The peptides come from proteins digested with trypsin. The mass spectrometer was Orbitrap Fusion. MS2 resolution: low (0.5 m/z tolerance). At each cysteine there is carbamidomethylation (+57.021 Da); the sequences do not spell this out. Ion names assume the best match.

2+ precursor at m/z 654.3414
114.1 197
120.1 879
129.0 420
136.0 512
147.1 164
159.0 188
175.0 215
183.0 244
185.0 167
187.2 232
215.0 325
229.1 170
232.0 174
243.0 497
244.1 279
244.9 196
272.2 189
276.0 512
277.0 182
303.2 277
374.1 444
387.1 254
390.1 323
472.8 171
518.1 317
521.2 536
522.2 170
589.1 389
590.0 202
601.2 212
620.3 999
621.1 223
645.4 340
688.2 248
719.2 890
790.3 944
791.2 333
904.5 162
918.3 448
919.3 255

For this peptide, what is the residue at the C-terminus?
Arginine, written R.

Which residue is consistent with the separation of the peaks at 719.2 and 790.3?
A residue mass of 71.0, that of alanine (A), matches the observed gap of 71.1.

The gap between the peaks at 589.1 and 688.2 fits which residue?
The separation is 99.1, consistent with valine (V) at residue mass 99.1.

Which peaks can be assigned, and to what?
y1+ +R	175.0
y2+ +G	232.0
y3+ +A	303.2
y4+ +A	374.1
y5+ +F	521.2
y6+ +V	620.3
y7+ +V	719.2
y8+ +A	790.3
y9+ +Q	918.3
b1+ +[Acetyl]-A	114.1
b2+ +E	243.0
b3+ +F	390.1
b4+ +Q	518.1
b5+ +A	589.1
b6+ +V	688.2
a2+	215.0
parent-H2O++	645.4
imm(F)	120.1
y5+ M+1	522.2
b5+ M+1	590.0
y6+ M+1	621.1
y8+ M+1	791.2
y9+ M+1	919.3

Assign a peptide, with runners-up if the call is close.
* [Acetyl]-AEFQAVVFAAGR, 99%

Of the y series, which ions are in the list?
y1, y2, y3, y4, y5, y6, y7, y8 and y9.

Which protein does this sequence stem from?
Translation initiation factor eIF2B subunit gamma (eIF2B-gamma-RA, Q95SC4, Drosophila melanogaster), residues 35 to 46; the same sequence is also encoded elsewhere (other genes: 1).

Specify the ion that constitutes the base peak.
Ion: y6+. m/z: 620.3. Corresponds to the last 6 residues (VFAAGR), charge 1+.

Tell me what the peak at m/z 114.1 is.
m/z 114.1 is identified as b1+, representing the first residue (A), charge 1+.